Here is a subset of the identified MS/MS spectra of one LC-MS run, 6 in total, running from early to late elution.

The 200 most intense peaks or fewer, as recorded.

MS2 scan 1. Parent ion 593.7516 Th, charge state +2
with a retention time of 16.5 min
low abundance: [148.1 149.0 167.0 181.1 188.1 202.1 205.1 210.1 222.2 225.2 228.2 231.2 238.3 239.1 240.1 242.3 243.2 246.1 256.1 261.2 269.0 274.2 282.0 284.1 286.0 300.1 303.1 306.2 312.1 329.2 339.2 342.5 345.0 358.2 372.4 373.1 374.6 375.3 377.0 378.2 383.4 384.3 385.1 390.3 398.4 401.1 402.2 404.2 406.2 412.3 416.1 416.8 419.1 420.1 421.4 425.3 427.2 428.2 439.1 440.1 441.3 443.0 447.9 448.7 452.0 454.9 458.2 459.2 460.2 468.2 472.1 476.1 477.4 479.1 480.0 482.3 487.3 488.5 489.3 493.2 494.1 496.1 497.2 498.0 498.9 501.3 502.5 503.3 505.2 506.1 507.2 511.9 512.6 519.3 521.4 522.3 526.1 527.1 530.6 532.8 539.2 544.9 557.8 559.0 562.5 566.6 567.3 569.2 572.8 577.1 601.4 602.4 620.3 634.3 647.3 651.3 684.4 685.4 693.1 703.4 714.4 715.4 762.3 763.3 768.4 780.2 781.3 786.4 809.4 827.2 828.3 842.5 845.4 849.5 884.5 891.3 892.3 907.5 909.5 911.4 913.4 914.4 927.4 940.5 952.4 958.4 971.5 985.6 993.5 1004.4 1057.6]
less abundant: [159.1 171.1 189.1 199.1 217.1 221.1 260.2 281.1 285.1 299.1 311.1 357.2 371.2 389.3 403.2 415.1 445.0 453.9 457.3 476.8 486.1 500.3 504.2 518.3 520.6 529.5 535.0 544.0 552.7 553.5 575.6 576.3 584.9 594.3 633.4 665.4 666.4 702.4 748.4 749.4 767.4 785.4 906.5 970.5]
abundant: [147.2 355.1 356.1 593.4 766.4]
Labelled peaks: 147.2 = y1 | 260.2 = y2 | 389.3 = y3 | 518.3 = y4 | 665.4 = y5 | 766.4 = y6 | 913.4 = y7 | 457.3 = y7^2 | 970.5 = y8 | 529.5 = y9^2 | 217.1 = b2 | 274.2 = b3 | 242.3 = y2-H2O | 371.2 = y3-H2O | 748.4 = y6-H2O | 199.1 = b2-H2O | 256.1 = b3-H2O | 403.2 = b4-H2O | 504.2 = b5-H2O | 651.3 = b6-H2O | 189.1 = a2 | 584.9 = precursor-H2O^2 | 390.3 = y3 M+1 | 404.2 = b4-H2O M+1 | 505.2 = b5-H2O M+1 | 519.3 = y4 M+1 | 666.4 = y5 M+1 | 767.4 = y6 M+1 | 914.4 = y7 M+1 | 971.5 = y8 M+1
Candidates, best first:
- ESGM[Oxidation]TM[Oxidation]EELK (very strong)

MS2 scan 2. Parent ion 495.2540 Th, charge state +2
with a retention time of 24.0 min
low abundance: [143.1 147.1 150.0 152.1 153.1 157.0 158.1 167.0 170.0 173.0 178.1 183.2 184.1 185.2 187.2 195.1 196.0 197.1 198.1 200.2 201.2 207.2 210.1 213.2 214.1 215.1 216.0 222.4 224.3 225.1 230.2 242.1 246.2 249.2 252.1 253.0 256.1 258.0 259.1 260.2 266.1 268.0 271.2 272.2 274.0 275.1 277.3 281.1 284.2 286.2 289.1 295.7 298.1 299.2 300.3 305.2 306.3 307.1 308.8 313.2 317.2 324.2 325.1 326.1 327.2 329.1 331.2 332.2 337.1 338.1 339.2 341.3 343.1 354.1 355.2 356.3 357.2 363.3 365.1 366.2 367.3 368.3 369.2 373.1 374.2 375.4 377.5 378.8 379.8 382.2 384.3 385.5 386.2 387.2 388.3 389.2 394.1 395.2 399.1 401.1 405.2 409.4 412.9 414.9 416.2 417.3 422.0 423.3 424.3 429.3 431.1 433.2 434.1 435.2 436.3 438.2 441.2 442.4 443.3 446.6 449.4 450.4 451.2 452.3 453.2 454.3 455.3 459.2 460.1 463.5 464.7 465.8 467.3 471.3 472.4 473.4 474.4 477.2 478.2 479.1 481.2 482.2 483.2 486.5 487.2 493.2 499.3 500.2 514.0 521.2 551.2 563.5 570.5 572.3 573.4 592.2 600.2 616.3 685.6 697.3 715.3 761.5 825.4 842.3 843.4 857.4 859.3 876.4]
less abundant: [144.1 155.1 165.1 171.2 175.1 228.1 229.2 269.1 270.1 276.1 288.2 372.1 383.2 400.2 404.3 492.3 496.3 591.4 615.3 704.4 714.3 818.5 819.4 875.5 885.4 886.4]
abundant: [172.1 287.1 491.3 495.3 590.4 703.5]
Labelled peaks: 175.1 = y1 | 246.2 = y2 | 317.2 = y3 | 404.3 = y4 | 491.3 = y5 | 590.4 = y6 | 703.5 = y7 | 818.5 = y8 | 875.5 = y9 | 172.1 = b2 | 287.1 = b3 | 400.2 = b4 | 499.3 = b5 | 228.1 = y2-H2O | 299.2 = y3-H2O | 572.3 = y6-H2O | 155.1 = b2-NH3 | 269.1 = b3-H2O | 270.1 = b3-NH3 | 382.2 = b4-H2O | 383.2 = b4-NH3 | 144.1 = a2 | 259.1 = a3 | 384.3 = b4-NH3 M+1 | 401.1 = b4 M+1 | 405.2 = y4 M+1 | 492.3 = y5 M+1 | 591.4 = y6 M+1 | 704.4 = y7 M+1 | 819.4 = y8 M+1 | 876.4 = y9 M+1
Candidates, best first:
- NGDIVSSAAR (very strong)

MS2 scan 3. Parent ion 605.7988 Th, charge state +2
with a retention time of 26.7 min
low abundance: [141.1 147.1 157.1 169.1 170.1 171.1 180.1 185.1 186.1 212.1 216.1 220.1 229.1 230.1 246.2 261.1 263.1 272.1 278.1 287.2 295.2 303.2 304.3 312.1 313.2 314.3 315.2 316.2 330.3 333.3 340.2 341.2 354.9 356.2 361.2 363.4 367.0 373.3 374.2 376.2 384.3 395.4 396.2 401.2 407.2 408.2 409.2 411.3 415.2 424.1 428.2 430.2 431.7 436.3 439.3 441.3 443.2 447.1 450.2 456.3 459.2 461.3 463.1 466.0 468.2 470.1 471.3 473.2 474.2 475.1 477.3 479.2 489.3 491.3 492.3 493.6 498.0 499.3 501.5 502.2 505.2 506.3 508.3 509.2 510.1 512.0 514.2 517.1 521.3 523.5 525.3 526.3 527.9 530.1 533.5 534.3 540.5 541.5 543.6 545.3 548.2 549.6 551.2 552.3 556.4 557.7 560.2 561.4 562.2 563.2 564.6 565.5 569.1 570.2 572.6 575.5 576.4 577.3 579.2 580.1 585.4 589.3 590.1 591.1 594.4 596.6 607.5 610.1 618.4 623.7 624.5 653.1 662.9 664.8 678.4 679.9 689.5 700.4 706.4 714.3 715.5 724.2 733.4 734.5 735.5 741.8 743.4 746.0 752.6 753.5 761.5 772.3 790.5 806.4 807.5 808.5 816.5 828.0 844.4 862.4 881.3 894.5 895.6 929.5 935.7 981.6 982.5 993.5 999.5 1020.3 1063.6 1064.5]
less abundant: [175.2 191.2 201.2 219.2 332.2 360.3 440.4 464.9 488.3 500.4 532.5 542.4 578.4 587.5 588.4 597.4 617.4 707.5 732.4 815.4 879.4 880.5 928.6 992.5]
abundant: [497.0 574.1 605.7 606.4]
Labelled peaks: 175.2 = y1 | 303.2 = y2 | 360.3 = y3 | 488.3 = y4 | 617.4 = y5 | 732.4 = y6 | 879.4 = y7 | 440.4 = y7^2 | 992.5 = y8 | 497.0 = y8^2 | 1063.6 = y9 | 532.5 = y9^2 | 219.2 = b2 | 332.2 = b3 | 594.4 = b5 | 201.2 = b2-H2O | 191.2 = a2 | 361.2 = y3 M+1 | 489.3 = y4 M+1 | 618.4 = y5 M+1 | 733.4 = y6 M+1 | 993.5 = y8 M+1
Candidates, best first:
- FALM[Oxidation]DEQGKR (very strong)

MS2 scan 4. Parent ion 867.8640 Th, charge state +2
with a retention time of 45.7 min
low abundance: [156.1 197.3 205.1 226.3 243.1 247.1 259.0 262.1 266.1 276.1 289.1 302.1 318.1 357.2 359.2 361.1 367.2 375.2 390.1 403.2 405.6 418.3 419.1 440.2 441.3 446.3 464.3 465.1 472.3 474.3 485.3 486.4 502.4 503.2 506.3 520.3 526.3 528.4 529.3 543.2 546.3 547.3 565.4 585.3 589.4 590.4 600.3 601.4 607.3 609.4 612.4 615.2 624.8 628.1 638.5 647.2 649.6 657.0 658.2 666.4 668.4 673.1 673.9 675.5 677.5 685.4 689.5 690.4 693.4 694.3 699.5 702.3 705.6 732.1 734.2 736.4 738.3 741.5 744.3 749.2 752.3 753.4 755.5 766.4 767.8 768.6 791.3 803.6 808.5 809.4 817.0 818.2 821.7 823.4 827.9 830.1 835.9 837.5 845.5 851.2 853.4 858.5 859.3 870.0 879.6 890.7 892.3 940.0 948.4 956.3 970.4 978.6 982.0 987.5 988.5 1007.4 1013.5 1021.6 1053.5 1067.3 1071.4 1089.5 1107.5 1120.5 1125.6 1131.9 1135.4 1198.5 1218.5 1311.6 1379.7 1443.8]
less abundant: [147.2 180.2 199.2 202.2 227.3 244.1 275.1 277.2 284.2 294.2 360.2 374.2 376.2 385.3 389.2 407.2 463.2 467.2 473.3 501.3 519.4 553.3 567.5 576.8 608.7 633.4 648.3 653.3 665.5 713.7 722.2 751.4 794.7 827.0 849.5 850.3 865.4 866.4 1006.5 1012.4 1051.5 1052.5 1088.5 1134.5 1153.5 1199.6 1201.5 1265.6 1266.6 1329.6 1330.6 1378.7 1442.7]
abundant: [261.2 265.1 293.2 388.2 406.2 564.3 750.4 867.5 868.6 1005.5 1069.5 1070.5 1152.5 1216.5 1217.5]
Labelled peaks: 147.2 = y1 | 261.2 = y2 | 376.2 = y3 | 463.2 = y4 | 564.3 = y5 | 693.4 = y6 | 750.4 = y7 | 865.4 = y8 | 1012.4 = y9 | 1069.5 = y10 | 1216.5 = y11 | 608.7 = y11^2 | 1329.6 = y12 | 665.5 = y12^2 | 1442.7 = y13 | 722.2 = y13^2 | 293.2 = b2 | 406.2 = b3 | 519.4 = b4 | 244.1 = y2-NH3 | 359.2 = y3-NH3 | 546.3 = y5-H2O | 547.3 = y5-NH3 | 1051.5 = y10-H2O | 1198.5 = y11-H2O | 1199.6 = y11-NH3 | 1311.6 = y12-H2O | 275.1 = b2-H2O | 388.2 = b3-H2O | 501.3 = b4-H2O | 648.3 = b5-H2O | 265.1 = a2 | 389.2 = b3-H2O M+1 | 407.2 = b3 M+1 | 464.3 = y4 M+1 | 502.4 = b4-H2O M+1 | 520.3 = b4 M+1 | 565.4 = y5 M+1 | 751.4 = y7 M+1 | 866.4 = y8 M+1 | 1013.5 = y9 M+1 | 1070.5 = y10 M+1 | 1217.5 = y11 M+1 | 1330.6 = y12 M+1 | 1443.8 = y13 M+1
Candidates, best first:
- EYLIM[Oxidation]GM[Oxidation]DGETSDNK (very strong)

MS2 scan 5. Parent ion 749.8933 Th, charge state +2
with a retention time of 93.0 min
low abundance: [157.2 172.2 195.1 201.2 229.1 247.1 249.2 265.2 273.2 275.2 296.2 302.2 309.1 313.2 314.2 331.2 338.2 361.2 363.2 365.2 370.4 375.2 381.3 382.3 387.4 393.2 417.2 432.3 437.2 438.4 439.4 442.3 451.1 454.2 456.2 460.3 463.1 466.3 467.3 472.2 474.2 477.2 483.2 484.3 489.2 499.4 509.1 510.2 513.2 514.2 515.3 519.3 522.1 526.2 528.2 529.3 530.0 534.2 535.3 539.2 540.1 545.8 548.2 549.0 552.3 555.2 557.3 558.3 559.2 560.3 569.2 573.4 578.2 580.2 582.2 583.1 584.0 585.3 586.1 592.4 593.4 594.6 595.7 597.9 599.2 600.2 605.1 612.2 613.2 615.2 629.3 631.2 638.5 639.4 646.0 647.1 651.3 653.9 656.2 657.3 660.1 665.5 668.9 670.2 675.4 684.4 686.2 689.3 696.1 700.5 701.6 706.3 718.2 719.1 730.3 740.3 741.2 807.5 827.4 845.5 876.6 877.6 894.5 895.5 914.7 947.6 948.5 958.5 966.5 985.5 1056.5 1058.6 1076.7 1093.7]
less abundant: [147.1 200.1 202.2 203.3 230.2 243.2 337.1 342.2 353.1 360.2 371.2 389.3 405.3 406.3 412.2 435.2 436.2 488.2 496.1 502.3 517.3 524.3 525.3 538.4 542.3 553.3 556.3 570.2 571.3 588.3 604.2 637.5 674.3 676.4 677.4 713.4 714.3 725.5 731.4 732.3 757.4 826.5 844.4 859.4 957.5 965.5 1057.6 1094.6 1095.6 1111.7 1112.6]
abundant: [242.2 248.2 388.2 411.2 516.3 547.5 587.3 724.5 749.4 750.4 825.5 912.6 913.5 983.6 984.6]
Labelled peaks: 147.1 = y1 | 248.2 = y2 | 411.2 = y3 | 524.3 = y4 | 637.5 = y5 | 724.5 = y6 | 825.5 = y7 | 912.6 = y8 | 983.6 = y9 | 1111.7 = y10 | 275.2 = b2 | 388.2 = b3 | 516.3 = b4 | 587.3 = b5 | 674.3 = b6 | 807.5 = y7-H2O | 894.5 = y8-H2O | 965.5 = y9-H2O | 1093.7 = y10-H2O | 1094.6 = y10-NH3 | 371.2 = b3-NH3 | 570.2 = b5-NH3 | 657.3 = b6-NH3 | 757.4 = b7-H2O | 844.4 = b8-H2O | 957.5 = b9-H2O | 247.1 = a2 | 360.2 = a3 | 389.3 = b3 M+1 | 412.2 = y3 M+1 | 517.3 = b4 M+1 | 525.3 = y4 M+1 | 588.3 = b5 M+1 | 638.5 = y5 M+1 | 675.4 = b6 M+1 | 725.5 = y6 M+1 | 826.5 = y7 M+1 | 913.5 = y8 M+1 | 984.6 = y9 M+1 | 1095.6 = y10-NH3 M+1 | 1112.6 = y10 M+1
Candidates, best first:
- [Gln->pyro-Glu]-QYLQASTSLLYTK (very strong)

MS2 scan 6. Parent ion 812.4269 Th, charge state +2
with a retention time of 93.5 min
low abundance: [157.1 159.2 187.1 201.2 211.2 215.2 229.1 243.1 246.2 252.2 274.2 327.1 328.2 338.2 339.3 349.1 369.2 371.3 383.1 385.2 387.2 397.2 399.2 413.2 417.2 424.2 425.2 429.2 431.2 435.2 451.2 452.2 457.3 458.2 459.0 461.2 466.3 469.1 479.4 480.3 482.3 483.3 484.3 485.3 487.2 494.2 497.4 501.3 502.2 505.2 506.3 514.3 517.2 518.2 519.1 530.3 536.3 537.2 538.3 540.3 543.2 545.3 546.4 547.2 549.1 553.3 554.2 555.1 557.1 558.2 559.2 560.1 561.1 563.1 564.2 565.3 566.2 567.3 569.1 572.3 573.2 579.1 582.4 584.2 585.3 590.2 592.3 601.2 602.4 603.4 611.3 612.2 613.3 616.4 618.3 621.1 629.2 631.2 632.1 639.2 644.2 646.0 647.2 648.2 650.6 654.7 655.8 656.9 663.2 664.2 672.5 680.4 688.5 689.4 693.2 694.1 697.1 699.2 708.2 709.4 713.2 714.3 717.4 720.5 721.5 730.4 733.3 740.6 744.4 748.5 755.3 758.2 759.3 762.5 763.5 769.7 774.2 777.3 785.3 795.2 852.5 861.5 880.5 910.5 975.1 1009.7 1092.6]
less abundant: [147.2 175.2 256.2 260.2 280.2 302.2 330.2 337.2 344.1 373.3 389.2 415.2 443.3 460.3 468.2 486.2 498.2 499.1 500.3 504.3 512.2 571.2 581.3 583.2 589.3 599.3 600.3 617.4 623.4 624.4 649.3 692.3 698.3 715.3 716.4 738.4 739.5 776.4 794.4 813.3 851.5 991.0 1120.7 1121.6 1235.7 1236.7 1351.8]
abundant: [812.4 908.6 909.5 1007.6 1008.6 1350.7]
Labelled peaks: 260.2 = y2 | 373.3 = y3 | 460.3 = y4 | 623.4 = y5 | 738.4 = y6 | 851.5 = y7 | 908.6 = y8 | 1007.6 = y9 | 1120.7 = y10 | 1235.7 = y11 | 1350.7 = y12 | 175.2 = b2 | 274.2 = b3 | 389.2 = b4 | 504.3 = b5 | 617.4 = b6 | 443.3 = y4-NH3 | 720.5 = y6-H2O | 157.1 = b2-H2O | 256.2 = b3-H2O | 486.2 = b5-H2O | 599.3 = b6-H2O | 246.2 = a3 | 589.3 = a6 | 147.2 = y1 or a2 | 461.2 = y4 M+1 | 487.2 = b5-H2O M+1 | 505.2 = b5 M+1 | 600.3 = b6-H2O M+1 | 739.5 = y6 M+1 | 852.5 = y7 M+1 | 909.5 = y8 M+1 | 1008.6 = y9 M+1 | 1121.6 = y10 M+1 | 1236.7 = y11 M+1 | 1351.8 = y12 M+1
Candidates, best first:
- SSVDDLVGIDYSLLK (very strong)

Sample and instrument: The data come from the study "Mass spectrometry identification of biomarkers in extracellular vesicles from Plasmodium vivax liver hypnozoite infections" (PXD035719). Plasma EVs isolated by size-exclusion chromatography, digested with PreOmics kit, analysed on EASY-nLC 1200 with Orbitrap Fusion Lumos, DDA, 90 min gradient. Experimental condition: material: plasma extracellular vesicles. The protease here was trypsin. The peptide ions were fragmented by HCD; the mass spectrometer was Orbitrap Fusion Lumos. Expect fragment mass errors of up to 0.5 m/z.